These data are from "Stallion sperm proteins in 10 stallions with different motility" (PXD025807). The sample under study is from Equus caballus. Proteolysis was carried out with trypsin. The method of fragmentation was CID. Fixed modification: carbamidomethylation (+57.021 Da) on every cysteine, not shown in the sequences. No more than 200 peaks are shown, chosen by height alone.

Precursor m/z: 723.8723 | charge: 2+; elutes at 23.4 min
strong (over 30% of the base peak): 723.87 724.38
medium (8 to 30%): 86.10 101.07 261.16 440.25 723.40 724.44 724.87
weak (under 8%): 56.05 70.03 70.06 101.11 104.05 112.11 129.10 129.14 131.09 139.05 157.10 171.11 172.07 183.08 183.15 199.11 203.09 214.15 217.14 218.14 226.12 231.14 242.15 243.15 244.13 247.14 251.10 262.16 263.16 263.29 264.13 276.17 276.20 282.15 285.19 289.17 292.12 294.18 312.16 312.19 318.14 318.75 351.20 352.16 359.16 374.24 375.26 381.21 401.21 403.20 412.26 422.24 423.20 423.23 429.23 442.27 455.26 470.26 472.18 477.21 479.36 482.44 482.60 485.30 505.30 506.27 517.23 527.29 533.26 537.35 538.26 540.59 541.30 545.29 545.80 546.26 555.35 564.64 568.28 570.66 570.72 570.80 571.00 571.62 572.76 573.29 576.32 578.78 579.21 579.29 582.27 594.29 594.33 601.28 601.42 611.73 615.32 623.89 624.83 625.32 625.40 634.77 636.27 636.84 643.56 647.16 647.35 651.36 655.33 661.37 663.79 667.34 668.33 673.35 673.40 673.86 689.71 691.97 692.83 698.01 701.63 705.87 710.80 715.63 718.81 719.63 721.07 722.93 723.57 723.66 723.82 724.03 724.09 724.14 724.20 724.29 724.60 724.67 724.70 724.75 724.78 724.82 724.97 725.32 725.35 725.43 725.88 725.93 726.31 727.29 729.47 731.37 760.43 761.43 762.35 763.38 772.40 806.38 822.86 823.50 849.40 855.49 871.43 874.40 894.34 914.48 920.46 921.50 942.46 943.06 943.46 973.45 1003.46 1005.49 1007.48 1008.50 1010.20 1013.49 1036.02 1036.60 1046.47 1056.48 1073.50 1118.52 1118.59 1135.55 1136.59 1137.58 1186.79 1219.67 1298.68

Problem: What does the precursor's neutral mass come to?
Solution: 1445.730 Da. Working: subtract the proton mass 1.00728 from the m/z, then multiply by 2.

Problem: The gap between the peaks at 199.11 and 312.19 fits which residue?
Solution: Subtraction gives 113.08, which matches the residue mass of leucine or isoleucine (L/I) (113.08).

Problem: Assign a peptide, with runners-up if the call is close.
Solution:
1. TPLQSCLAAMINK	almost certain

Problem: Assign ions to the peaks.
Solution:
70.06  Imm-P
86.10  Imm-L/I
101.07  Imm-Q
101.11  Imm-K
104.05  Imm-M
129.10  y1-H2O
171.11  a2
199.11  b2
243.15  y2-H2O
244.13  y2-NH3
261.16  y2
262.16  y2 iso1
294.18  b3-H2O
312.19  b3
374.24  y3
422.24  b4-H2O
423.23  b4-NH3
440.25  b4
527.29  b5
568.28  y10 2+
576.32  y5
624.83  y11 2+
647.35  y6
673.35  y12 2+
673.86  y12 2+ iso1
723.87  precursor 2+
760.43  y7
761.43  y7 iso1
871.43  b8
920.46  y8
942.46  b9
1007.48  y9
1056.48  b10-NH3
1073.50  b10
1118.52  y10-NH3
1135.55  y10

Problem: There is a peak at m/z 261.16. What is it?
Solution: The ion y2 accounts for m/z 261.16: the last 2 residues (NK), charge 1+.

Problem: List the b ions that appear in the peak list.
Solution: b2, b3, b4, b5, b8, b9 and b10.

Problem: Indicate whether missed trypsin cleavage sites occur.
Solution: None present.

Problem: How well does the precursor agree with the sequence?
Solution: The m/z should be 723.8758 in theory, so the error is -4.8 ppm.